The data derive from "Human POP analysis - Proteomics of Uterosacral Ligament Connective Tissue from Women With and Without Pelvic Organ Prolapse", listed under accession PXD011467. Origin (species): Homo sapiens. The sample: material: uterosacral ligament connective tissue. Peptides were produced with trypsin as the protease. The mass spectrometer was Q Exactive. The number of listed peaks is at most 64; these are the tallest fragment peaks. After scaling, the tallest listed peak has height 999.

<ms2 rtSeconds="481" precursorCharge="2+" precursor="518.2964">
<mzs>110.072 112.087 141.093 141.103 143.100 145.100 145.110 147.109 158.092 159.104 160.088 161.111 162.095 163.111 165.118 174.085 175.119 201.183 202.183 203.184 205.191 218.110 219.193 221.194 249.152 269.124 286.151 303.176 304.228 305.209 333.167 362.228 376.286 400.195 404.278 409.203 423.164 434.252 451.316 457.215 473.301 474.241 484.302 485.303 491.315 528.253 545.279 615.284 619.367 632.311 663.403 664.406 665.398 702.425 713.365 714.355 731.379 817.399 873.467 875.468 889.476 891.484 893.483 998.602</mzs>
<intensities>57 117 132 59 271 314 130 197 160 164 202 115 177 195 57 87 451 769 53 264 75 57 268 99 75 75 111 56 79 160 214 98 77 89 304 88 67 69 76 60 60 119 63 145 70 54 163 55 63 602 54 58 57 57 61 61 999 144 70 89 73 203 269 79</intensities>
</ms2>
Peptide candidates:
- [+304.2054]-VSAGNQR - firm, 99%
Modifications: an iTRAQ 8-plex tag on the N-terminus
Chemical formula: C35[13C]7H74N15[15N]O14
Theoretical neutral mass: 1034.5776 Da
Mass error: +0.7 ppm
Explained intensity: 27%
Backbone bonds with an ion: 6 of 6
Protein: Tenascin-X (TNXB, P22105)
Organism: Homo sapiens
Measured neutral mass: 1034.578 Da
Order not fixed by the main ion series: none
Annotated peaks:
y1	175.119
y2	303.176
y4	474.241
y5	545.279
y6	632.311
b1	404.278
b2	491.315
b4	619.367
y1-NH3	158.092
y2-NH3	286.151
y3-NH3	400.195
y4-NH3	457.215
y5-NH3	528.253
y6-NH3	615.284
b2-H2O	473.301
a1	376.286
immonium R-NH3	112.087